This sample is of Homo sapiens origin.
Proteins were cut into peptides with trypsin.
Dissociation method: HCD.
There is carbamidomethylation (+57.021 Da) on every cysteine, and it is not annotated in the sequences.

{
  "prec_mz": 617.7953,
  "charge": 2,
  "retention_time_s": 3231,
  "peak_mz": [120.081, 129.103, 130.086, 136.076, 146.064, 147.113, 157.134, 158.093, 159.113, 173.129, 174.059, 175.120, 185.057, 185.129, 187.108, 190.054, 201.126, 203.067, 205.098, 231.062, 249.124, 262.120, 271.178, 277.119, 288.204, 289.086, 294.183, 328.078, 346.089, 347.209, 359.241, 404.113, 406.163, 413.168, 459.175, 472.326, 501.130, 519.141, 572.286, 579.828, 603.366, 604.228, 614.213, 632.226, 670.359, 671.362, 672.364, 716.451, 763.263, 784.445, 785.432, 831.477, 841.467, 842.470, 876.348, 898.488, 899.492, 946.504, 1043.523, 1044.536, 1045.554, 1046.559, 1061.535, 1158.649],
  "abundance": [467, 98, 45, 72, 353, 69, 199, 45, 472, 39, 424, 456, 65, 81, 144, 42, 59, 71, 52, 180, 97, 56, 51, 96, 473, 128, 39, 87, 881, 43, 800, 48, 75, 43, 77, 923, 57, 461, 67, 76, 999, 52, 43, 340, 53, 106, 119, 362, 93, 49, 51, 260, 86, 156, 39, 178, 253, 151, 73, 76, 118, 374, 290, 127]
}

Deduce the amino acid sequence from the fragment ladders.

Precursor at m/z 617.7953 and 2+, hence neutral mass 1233.576 Da.

y ladder (C-terminus first), start = water + proton (19.018):
y1 175.120: +156.102 = R
y2 288.204: +113.084 = L/I
y3 359.241: +71.037 = A
y4 472.326: +113.085 = L/I
y5 603.366: +131.040 = M
y6 716.451: +113.085 = L/I
y7 831.477: +115.026 = D
y8 946.504: +115.027 = D
y9 1061.535: +115.031 = D
From the end of the y ladder to the whole peptide (MH+): 173.05 = M with the terminal +42.01

b ladder, read from the N-terminal end, beginning with a proton (1.007):
b1 174.059: +173.052 = M with the terminal +42.01
b2 289.086: +115.027 = D
b3 404.113: +115.027 = D
b4 519.141: +115.028 = D
b5 632.226: +113.085 = L/I
b6 763.263: +131.037 = M
b7 876.348: +113.085 = L/I
Last b ion to MH+ minus water: 340.22 = a gap, not read here

Sequence matched: (ac)-MDDDLMLALR (theoretical mass 1233.573 Da). Telling L from I takes more than these masses.

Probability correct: 99%
Peaks accounted for: y5 at 603.366; y4 at 472.326; internal-DDD at 346.089; y3 at 359.241; y2 at 288.204; b4 at 519.141; y1 at 175.120; b1 at 174.059; y6 at 716.451; a1 at 146.064; b5 at 632.226; y9 at 1061.535; y7 at 831.477; internal-LA-CO at 157.134; internal-DD at 231.062; y8 at 946.504; b2 at 289.086; b6 at 763.263; internal-LA at 185.129; internal-DDDL at 459.175; y9-H2O at 1043.523; internal-DD-CO at 203.067; b4-H2O at 501.130; a5 at 604.228; y2-NH3 at 271.178; b3 at 404.113; y1-NH3 at 158.093; b5-H2O at 614.213; b7 at 876.348